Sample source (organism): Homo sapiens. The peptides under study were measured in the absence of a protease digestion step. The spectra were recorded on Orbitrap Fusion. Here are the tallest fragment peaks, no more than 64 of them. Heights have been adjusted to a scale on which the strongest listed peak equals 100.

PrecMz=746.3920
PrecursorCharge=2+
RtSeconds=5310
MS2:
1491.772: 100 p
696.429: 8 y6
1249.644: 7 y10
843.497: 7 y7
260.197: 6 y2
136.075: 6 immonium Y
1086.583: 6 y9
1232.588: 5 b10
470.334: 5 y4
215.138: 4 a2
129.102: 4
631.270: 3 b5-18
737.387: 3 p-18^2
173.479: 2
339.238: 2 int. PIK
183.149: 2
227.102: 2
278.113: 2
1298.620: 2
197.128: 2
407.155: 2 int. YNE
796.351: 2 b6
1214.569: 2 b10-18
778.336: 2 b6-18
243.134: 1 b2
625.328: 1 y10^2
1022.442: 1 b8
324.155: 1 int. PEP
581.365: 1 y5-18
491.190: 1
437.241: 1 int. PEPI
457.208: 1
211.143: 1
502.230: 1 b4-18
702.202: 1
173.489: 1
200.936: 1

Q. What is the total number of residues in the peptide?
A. The peptide is 12 residues long.

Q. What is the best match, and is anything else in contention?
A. ELYNEFPEPIKL (prob. 99%)

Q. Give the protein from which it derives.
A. Ras-related protein Rab-7a (RAB7A, P51149), residues 181 to 192.

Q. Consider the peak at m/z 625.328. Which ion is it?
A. The m/z 625.328 peak is y10^2, meaning the last 10 residues (YNEFPEPIKL), charge 2+.